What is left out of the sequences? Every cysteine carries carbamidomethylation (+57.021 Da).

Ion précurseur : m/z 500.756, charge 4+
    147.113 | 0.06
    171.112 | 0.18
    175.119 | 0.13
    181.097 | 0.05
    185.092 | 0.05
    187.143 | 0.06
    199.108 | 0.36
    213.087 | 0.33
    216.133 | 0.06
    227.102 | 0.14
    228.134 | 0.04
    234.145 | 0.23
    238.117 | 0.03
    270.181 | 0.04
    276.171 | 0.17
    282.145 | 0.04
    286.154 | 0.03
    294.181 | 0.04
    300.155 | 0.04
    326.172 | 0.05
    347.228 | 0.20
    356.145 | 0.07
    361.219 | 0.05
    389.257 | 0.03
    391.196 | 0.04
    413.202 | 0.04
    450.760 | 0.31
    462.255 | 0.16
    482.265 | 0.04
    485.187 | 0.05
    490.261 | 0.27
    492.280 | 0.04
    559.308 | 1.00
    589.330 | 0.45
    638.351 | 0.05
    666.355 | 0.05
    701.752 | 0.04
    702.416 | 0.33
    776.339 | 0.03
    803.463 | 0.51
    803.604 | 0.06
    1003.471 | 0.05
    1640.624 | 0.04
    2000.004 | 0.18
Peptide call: FKLNYKPEEEYPDLSK
Certainty: 0.99
Runners-up: none close
Theoretical neutral mass: 1998.9939 Da | Matched intensity: 38% | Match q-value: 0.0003 | Observed mass: 1998.995 Da | Order not shown by the fragments: F1-K2, N4-Y5, K6-Y11
Fragment annotation:
- y5, 559.31
- y2, 234.15
- y3, 347.23
- parent, 2000.00
- b2, 276.17
- y4, 462.26
- internal-PEE, 356.15
- y1, 147.11
- y2-H2O, 216.13
- internal-PDL, 326.17
- b5, 666.36
- internal-PEEE, 485.19
- internal-LNY, 391.20
- internal-PDLS, 413.20
- b3, 389.26

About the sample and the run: The sample comes from Homo sapiens. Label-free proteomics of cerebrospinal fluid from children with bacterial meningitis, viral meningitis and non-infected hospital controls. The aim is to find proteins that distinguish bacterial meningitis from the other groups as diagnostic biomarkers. Sample details: material: cerebrospinal fluid. Proteins were cut into peptides with trypsin. The spectra were recorded on Q Exactive. Processing: isotope clusters collapsed and converted to charge 1; other peaks left as measured.